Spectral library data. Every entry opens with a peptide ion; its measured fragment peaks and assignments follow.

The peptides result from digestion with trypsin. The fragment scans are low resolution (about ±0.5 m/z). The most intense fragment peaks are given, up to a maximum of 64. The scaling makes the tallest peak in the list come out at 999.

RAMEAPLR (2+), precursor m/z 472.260
- 463.61 [999] <p-H2O++>
- 615.06 [331]
- 456.49 [318] <y4+>
- 488.35 [306] <b4+>
- 464.38 [304]
- 454.35 [246]
- 769.52 [221] <b7+>
- 559.27 [200] <b5+>
- 455.29 [191]
- 175.06 [142] <y1+>
- 460.44 [129] <a4+>
- 770.52 [125] <b7+ iso1>
- 439.87 [115]
- 741.46 [112] <a7+>
- 442.99 [98]
- 615.90 [92]
- 450.36 [90]
- 457.53 [80] <y4+ iso1>
- 787.48 [78] <y7+>
- 438.59 [76]
- 560.30 [74] <b5+ iso1>
- 585.58 [74] <y5+>
- 788.50 [70]
- 453.51 [64]
- 716.58 [62] <y6+>
- 489.26 [60] <b4+ iso1>
- 359.38 [55] <b3+>
- 428.43 [52]
- 386.09 [52]
- 379.63 [51]
- 341.01 [50]
- 260.27 [49]
- 529.07 [49]
- 441.07 [47]
- 466.32 [45]
- 461.33 [44]
- 368.48 [44]
- 444.44 [44]
- 742.49 [38]
- 326.40 [36]
- 617.18 [36]
- 451.43 [34]
- 682.51 [34]
- 624.48 [33]
- 169.13 [32]
- 423.44 [32]
- 312.56 [32]
- 186.22 [30]
- 557.07 [29]
- 281.84 [28]
- 623.36 [27]
- 715.50 [27]
- 339.39 [27]
- 358.03 [25]
- 657.65 [25]
- 814.46 [25]
- 531.32 [25]
- 621.52 [25]
- 642.41 [24]
- 884.59 [24]
- 213.24 [23]
- 421.25 [23]
- 445.44 [23]
- 562.39 [23]
ID confidence: 99%